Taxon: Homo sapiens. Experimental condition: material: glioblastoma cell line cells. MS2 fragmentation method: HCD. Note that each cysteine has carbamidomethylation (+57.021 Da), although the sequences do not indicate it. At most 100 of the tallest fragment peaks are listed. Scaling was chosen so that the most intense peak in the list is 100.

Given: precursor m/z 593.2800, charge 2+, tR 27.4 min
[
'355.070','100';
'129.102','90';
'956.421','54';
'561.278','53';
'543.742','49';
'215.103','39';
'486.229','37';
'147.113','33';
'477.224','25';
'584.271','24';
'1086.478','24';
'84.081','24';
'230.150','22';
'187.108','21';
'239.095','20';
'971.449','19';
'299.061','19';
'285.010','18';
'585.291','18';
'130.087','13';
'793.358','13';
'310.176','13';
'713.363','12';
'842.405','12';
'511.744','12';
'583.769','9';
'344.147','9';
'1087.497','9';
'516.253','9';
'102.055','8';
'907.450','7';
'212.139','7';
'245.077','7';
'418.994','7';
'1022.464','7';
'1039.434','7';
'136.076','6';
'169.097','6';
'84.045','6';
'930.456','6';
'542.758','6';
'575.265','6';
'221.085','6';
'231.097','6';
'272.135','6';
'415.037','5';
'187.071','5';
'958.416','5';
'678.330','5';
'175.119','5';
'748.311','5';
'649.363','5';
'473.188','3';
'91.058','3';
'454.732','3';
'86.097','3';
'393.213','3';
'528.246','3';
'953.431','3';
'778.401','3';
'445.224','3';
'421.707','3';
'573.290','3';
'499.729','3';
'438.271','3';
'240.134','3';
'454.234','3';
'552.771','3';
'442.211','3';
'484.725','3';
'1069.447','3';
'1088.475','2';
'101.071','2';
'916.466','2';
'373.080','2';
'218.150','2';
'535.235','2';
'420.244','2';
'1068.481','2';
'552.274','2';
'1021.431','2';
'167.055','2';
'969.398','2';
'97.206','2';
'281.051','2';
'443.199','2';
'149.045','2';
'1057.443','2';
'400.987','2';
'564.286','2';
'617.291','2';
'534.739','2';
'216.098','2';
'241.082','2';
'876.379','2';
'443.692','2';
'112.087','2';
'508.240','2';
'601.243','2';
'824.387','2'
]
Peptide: VDEEQM[+15.9949]KYK
Confidence: 99%
Modifications: oxidation on M6 | Elemental formula: C50H80N12O19S | Monoisotopic mass: 1184.5383 Da | Explained intensity: 55% | Cleavages seen: 8 of 8 | Source protein: X-ray repair cross-complementing protein 5 (XRCC5, P13010) | Species: Homo sapiens | Precursor neutral mass: 1184.545 Da | Order taken from the database: none
Fragment ions: 129.102 y1-18; 561.278 precursor-64^2+; 543.742 y8^2+; 215.103 b2; 486.229 y7^2+; 147.113 y1; 477.224 y7-18^2+; 584.271 precursor-18^2+; 1086.478 y8; 84.081 immonium K-17; 187.108 a2; 971.449 y7; 130.087 y1-17; 310.176 y2; 713.363 y5; 842.405 y6; 511.744 y8-64^2+; 344.147 b3; 102.055 immonium E; 907.450 y7-64; 1039.434 b8; 136.076 immonium Y; 84.045 immonium E-18; 649.363 y5-64; 473.188 b4; 953.431 y7-18; 421.707 y6^2+; 438.271 y3; 1069.447 y8-17; 101.071 immonium Q; 535.235 y8-18^2+ M+1; 1021.431 b8-18; 534.739 y8-18^2+; 876.379 b7; 601.243 b5